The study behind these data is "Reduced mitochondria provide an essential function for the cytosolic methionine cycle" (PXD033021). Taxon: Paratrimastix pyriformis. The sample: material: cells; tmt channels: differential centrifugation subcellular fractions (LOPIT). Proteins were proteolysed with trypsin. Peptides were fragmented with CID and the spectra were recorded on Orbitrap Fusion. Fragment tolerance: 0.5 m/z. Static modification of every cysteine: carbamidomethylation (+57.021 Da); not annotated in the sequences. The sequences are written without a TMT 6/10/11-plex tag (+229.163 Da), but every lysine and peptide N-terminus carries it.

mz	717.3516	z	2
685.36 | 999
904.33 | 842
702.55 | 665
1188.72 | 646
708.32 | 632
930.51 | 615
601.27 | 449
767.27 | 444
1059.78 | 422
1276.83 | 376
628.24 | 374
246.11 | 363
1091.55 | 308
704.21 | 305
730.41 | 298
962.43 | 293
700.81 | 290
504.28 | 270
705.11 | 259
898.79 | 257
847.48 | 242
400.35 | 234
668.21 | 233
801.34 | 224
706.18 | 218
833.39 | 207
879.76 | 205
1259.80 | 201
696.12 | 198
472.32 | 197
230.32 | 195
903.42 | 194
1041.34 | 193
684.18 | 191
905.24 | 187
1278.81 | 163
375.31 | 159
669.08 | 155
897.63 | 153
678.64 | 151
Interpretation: LEEEAEEEAR
Est. probability: 0.99
Competing matches: n/a
PTMs: only the fixed ones | Monoisotopic mass: 1432.6885 Da | Explained intensity: 43% | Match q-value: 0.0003 | Taxon: Paratrimastix pyriformis
Fragment ions: 246.11 = y_2+ | 375.31 = y_3+ | 472.32 = b_2+ | 504.28 = y_4+ | 601.27 = b_3+ | 704.21 = y_6+ | 708.32 = p-H2O++ | 730.41 = b_4+ | 801.34 = b_5+ | 833.39 = y_7+ | 930.51 = b_6+ | 962.43 = y_8+ | 1059.78 = b_7+ | 1091.55 = y_9+ | 1188.72 = b_8+ | 1259.80 = b_9+